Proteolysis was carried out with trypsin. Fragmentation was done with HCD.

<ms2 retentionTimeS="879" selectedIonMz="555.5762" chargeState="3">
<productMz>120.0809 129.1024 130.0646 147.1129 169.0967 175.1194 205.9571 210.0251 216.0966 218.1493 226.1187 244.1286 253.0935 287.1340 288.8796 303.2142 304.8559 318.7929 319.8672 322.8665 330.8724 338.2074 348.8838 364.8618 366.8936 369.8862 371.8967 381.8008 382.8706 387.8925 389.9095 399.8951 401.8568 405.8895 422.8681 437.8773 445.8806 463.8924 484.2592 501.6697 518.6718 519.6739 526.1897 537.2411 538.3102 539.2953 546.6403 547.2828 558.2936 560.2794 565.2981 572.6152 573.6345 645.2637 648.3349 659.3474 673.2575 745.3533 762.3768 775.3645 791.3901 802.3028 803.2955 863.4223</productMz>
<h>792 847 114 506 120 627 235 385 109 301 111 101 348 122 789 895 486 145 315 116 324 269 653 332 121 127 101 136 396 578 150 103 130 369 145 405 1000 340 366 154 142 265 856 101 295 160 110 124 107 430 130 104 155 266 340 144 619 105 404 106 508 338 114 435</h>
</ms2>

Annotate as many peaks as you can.
175.1194 -> y1 | 303.2142 -> y2 | 547.2828 -> y4 | 648.3349 -> y5 | 253.0935 -> b2 | 526.1897 -> b5 | 673.2575 -> b6 | 645.2637 -> a6 | 120.0809 -> Imm-F

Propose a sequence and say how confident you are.
HDASDFDTQTEDKR, 0.99

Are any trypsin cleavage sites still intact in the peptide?
1, on the C-terminal side of K13.